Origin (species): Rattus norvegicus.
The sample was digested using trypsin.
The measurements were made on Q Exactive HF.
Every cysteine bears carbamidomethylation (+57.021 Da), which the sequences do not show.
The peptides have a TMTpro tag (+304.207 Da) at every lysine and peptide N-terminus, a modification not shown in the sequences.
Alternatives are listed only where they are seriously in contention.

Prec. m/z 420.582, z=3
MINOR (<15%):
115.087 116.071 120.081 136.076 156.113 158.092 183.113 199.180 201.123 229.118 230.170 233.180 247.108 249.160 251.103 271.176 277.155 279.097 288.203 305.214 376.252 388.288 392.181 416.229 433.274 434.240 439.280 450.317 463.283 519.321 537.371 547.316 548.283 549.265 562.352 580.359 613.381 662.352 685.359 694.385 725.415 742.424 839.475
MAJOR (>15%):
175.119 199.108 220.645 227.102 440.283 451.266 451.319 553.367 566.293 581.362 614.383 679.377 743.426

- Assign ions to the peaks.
  y1 +R: 175.119
y2 +L: 288.203
y3 +Y: 451.266
y4 +D: 566.293
y5 +L: 679.377
b2 +YI: 581.362
y1-NH3: 158.092
y2-NH3: 271.176
y3-NH3: 434.240
y4-H2O: 548.283
y4-NH3: 549.265
y5-NH3: 662.352
a1: 440.283
a2: 553.367
internal LD-CO: 201.123
internal LD: 229.118
internal YL-CO: 249.160
internal DY-CO: 251.103
internal YL: 277.155
internal DY: 279.097
internal LDY: 392.181
immonium Y: 136.076
tag ion: 305.214

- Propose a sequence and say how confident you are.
    YILDYLR (almost certain)

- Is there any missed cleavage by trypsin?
  None.